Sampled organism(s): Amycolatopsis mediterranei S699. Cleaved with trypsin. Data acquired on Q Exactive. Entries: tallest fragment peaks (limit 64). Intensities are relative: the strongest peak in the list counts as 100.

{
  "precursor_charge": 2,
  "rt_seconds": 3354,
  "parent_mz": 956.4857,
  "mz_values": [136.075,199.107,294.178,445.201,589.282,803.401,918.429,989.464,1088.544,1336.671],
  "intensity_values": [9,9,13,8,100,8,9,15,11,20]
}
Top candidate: YTPTLTFVADTIPEESK (90%)
PTMs: none
Molecular formula: C87H134N18O30
Error: +2.9 ppm
Bonds covered: 6 of 16
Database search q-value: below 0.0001
Protein match: Ribosome-binding factor A (rbfA, A0A9R0P270)
Species: Amycolatopsis mediterranei
Residues whose order the peaks leave open: Y1-L5, T6-F7, T11-I12, P13-K17
Peak identities: 589.28 = y5 | 803.40 = y7 | 918.43 = y8 | 989.46 = y9 | 1088.54 = y10 | 1336.67 = y12 | 445.20 = b4-H2O | 199.11 = internal TP | 136.08 = immonium Y